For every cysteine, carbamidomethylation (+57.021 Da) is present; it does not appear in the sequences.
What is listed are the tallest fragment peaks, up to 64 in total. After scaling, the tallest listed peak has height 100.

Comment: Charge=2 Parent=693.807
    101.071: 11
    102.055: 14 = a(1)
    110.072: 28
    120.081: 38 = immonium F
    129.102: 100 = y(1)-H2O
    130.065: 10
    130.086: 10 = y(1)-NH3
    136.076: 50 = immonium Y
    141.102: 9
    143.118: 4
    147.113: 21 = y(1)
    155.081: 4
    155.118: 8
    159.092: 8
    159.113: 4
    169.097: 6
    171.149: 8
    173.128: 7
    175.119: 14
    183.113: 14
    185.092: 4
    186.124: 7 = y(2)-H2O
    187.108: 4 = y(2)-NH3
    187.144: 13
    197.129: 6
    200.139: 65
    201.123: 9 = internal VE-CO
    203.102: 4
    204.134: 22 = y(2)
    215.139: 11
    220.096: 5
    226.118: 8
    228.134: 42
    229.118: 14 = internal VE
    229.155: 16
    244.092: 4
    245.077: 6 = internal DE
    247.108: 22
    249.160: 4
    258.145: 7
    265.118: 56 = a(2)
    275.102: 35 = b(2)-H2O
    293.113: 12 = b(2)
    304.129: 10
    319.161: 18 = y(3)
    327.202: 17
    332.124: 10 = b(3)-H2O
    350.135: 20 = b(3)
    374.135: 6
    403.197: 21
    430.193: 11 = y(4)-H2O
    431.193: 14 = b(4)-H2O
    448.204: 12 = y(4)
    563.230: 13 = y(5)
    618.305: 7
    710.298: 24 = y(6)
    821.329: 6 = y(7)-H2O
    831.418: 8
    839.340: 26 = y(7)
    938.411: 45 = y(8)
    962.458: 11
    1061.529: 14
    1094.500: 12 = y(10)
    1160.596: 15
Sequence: EYGVVEFDEN(deam)GK, 99%
Molecular formula: C61H87N13O24 | Share of listed intensity explained: 57% | Bond coverage: 10 of 11 | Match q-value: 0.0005 | Organism: Roseburia intestinalis | Neutral mass: 1385.599 Da | Order not fixed by the main ion series: E1-Y2

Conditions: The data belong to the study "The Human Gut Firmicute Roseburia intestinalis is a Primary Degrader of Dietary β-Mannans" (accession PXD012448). Species sampled: Roseburia intestinalis L1-82. Sample conditions: strain: L1-82; genome: PRJNA30005; medium: YCFA with 0.5% acetylated galactoglucomannan; time: mid-exponential phase. Cleaved with trypsin. Instrument and fragmentation method: Q Exactive, HCD.